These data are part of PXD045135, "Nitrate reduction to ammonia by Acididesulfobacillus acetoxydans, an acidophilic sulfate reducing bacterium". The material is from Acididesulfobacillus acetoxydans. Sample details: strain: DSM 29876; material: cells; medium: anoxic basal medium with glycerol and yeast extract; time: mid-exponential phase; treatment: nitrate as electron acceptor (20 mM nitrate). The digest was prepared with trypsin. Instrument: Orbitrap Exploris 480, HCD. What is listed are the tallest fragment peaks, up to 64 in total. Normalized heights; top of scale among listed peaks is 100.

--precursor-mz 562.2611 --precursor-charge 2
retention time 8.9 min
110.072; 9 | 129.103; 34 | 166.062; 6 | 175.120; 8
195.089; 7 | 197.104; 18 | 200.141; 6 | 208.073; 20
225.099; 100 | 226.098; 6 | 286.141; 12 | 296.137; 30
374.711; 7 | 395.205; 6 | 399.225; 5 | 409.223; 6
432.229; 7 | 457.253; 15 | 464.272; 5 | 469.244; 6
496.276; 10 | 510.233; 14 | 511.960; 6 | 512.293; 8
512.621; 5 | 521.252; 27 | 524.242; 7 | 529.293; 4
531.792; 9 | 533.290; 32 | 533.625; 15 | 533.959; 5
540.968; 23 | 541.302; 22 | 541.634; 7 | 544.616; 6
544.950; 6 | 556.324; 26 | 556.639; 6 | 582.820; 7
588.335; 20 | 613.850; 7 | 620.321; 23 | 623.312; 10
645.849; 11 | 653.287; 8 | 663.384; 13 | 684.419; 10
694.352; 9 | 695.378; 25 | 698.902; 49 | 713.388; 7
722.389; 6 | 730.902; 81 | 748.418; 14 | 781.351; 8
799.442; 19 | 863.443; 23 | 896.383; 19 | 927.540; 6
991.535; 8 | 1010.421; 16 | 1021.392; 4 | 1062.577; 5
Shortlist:
#1 INDQEDAYR (90%)
Modified residues: none; Monoisotopic mass: 1122.4942 Da; Mass error: +12.0 ppm; Cleavages seen: 7 of 8; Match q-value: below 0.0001; Species: Acididesulfobacillus acetoxydans; Order not shown by the fragments: A7-Y8
Assignments:
  175.12 y1
  200.14 a2
  409.22 y3
  524.24 y4
  653.29 y5
  781.35 y6
  896.38 y7
  1010.42 y8
Likely also present: SHAVDLAKDKVAM[Oxidation]QR, 3+, precursor 562.30. Ions: b2 225.10, b3 296.14, b4 395.21, b5 510.23, y4 521.25, y5 620.32, b7 694.35, y6 748.42, y7 863.44, y8 991.54, y9 1062.58